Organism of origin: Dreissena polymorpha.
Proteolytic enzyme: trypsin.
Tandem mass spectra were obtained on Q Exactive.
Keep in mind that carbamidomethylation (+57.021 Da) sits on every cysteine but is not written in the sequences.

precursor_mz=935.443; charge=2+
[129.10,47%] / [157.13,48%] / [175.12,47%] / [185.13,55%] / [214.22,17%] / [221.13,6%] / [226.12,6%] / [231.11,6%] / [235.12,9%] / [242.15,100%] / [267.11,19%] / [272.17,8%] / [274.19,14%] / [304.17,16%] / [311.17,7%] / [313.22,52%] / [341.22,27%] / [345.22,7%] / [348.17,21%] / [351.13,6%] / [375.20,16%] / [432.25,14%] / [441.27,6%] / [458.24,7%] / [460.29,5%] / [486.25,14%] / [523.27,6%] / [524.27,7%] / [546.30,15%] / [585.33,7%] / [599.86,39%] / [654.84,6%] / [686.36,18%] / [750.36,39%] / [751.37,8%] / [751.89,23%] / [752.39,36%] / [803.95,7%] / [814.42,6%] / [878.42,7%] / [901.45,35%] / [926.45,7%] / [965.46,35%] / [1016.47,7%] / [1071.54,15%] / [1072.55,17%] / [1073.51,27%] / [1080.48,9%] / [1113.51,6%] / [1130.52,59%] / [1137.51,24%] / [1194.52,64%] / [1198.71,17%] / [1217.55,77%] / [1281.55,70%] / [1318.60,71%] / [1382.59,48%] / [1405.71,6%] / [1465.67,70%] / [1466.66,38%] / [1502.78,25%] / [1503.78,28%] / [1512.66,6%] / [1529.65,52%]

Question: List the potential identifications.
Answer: AIGVFTSGGDSQGM(ox)NSAVR
Conf.: confident, 99%

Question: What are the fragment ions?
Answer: 242.15 is b3, 1217.55 is y13-64, 1318.60 is y14-64, 1465.67 is y15-64, 1281.55 is y13, 1194.52 is y12, 1130.52 is y12-64, 185.13 is b2, 313.22 is a4, 1529.65 is y15, 1382.59 is y14, 157.13 is a2, 175.12 is y1, 750.36 is y7, 965.46 is y9, 901.45 is y9-64, 341.22 is b4, 1137.51 is y11, 686.36 is y7-64, 304.17 is GVF internal, 546.30 is y5, 432.25 is y4, 274.19 is y2, 1080.48 is y10, 878.42 is y8, 345.22 is y3, 1016.47 is y10-64, 1512.66 is y15-17, 814.42 is y8-64

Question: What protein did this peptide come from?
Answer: ATP-dependent 6-phosphofructokinase (DPMN_022614, A0A9D4NMT4), residues 33 to 51.